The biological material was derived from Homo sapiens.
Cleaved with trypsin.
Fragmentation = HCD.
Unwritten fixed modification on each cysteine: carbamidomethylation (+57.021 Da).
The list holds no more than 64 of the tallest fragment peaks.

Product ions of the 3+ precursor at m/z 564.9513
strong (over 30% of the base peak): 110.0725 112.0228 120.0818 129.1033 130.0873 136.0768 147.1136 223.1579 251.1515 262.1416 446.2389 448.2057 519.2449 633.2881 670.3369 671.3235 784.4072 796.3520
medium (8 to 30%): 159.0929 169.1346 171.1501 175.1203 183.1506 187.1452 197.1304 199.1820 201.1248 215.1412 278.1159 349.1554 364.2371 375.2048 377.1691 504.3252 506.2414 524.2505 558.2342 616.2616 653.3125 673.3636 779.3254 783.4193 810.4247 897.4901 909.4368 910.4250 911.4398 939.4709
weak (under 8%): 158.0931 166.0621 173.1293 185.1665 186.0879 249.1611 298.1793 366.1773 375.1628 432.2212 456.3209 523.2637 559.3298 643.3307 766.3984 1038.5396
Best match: HIN[+0.9840]SAFLIYNAADDK
Estimated probability: 99%
Modifications: deamidation on N3
Molecular formula: C76H113N19O25
Calculated monoisotopic mass: 1691.8155 Da
Error: +9.8 ppm
Bonds covered: 12 of 14
From protein: Acetyl-coenzyme A thioesterase (ACOT12, Q8WYK0)
Species: Homo sapiens
Peak assignments:
110.0725,H immonium
120.0818,F immonium
129.1033,y1-H2O
130.0873,y1-NH3
136.0768,Y immonium
147.1136,y1
158.0931,int NA-CO
186.0879,int NA
223.1579,a2
251.1515,b2
262.1416,y2
278.1159,int YN
349.1554,b3-NH3
366.1773,b3
377.1691,y3
448.2057,y4
506.2414,b5-H2O
519.2449,y5
524.2505,b5
616.2616,y6-NH3
633.2881,y6
653.3125,b6-H2O
671.3235,b6
766.3984,b7-H2O
779.3254,y7-NH3
784.4072,b7
796.3520,y7
897.4901,b8
909.4368,y8